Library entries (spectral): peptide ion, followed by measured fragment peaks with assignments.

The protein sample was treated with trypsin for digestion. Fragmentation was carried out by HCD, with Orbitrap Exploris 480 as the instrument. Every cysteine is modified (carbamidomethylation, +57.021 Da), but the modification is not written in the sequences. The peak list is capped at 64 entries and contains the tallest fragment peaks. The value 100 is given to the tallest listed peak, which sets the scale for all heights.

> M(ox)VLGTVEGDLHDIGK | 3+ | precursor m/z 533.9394
• 110.07   9 <imm(H)>
• 110.10   6
• 120.08   5
• 127.09   9
• 129.10   17 <y1-H2O>
• 130.09   8 <y1-NH3>
• 136.08   5
• 147.11   12 <y1>
• 155.12   43
• 159.08   10 <GT internal>
• 171.11   5 <LG internal>
• 173.13   16 <TV-CO internal>
• 183.11   8 <b2-CH4SO>
• 201.12   9 <TV internal>
• 204.13   26 <y2>
• 217.13   12
• 219.12   100 <a2>
• 229.12   8 <VE internal>
• 240.13   15
• 245.13   10
• 247.11   34 <b2>
• 253.09   6 <HD internal>
• 254.15   8 <LGT-H2O internal>
• 272.16   13 <LGT internal>
• 285.16   9 <y5^2>
• 296.20   11 <b3-CH4SO>
• 317.22   15 <y3>
• 325.22   8
• 332.16   8
• 341.70   13 <y6^2>
• 353.22   9 <b4-CH4SO>
• 360.20   18 <b3>
• 366.18   9 <DLH internal>
• 403.20   5
• 423.20   6 <GDLH internal>
• 427.72   7 <y8^2>
• 432.25   14 <y4>
• 454.27   5 <b5-CH4SO>
• 483.24   11 <y9-H2O^2>
• 488.26   5
• 492.24   8 <y9^2>
• 538.22   10
• 541.78   8 <y10^2>
• 553.33   5 <b6-CH4SO>
• 569.30   19 <y5>
• 592.30   4 <y11^2>
• 610.30   5
• 612.31   6
• 620.81   7 <y12^2>
• 649.26   5
• 651.31   10
• 667.27   8
• 668.85   4
• 682.39   18 <y6>
• 780.35   9
• 781.36   7
• 797.42   5 <y7>
• 854.43   39 <y8>
• 924.41   5
• 965.47   13 <y9-H2O>
• 983.48   44 <y9>
• 1037.49   7
• 1082.55   11 <y10>
• 1240.62   5 <y12>
Confidence in the match: near certain

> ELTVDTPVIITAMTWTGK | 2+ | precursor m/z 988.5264
• 129.10   6 <y1-H2O>
• 169.13   12 <PV-CO internal>
• 173.13   26 <TV-CO internal>
• 197.13   27 <PV internal>
• 201.12   20 <TV internal>
• 204.13   11 <y2>
• 215.14   50 <a2>
• 217.08   20 <DT internal>
• 225.12   19 <b2-H2O>
• 243.13   41 <b2>
• 280.17   6 <TPV-H2O internal>
• 298.14   5 <TVD-H2O internal>
• 298.18   13 <TPV internal>
• 305.18   19 <y3>
• 308.16   31
• 310.21   18 <PVI internal>
• 316.15   38 <TVD internal>
• 326.17   78 <b3-H2O>
• 328.11   6
• 344.18   41 <b3>
• 346.12   6
• 379.23   17
• 397.24   13
• 399.19   5
• 407.23   12
• 411.26   6 <TPVI internal>
• 413.20   9 <VDTP internal>
• 417.20   10 <TVDT internal>
• 423.30   11 <PVII internal>
• 425.24   26 <b4-H2O>
• 491.26   23 <y4>
• 494.26   5
• 506.33   6
• 522.25   5
• 524.34   10 <PVIIT internal>
• 526.29   7
• 528.23   8
• 540.26   8 <b5-H2O>
• 542.25   10
• 558.28   8 <b5>
• 577.37   7
• 592.31   31 <y5>
• 595.38   11 <PVIITA internal>
• 613.33   6
• 623.30   6
• 641.31   23 <b6-H2O>
• 659.31   8
• 723.35   23 <y6>
• 726.42   9
• 793.45   6
• 794.38   24 <y7>
• 809.46   12
• 811.46   6
• 827.47   9
• 895.43   47 <y8>
• 1008.52   45 <y9>
• 1121.60   32 <y10>
• 1220.67   10 <y11>
• 1299.71   8 <y12-H2O>
• 1317.72   100 <y12>
• 1418.77   17 <y13>
• 1515.78   7 <y14-H2O>
• 1533.80   29 <y14>
• 1632.87   5 <y15>
Confidence in the match: near certain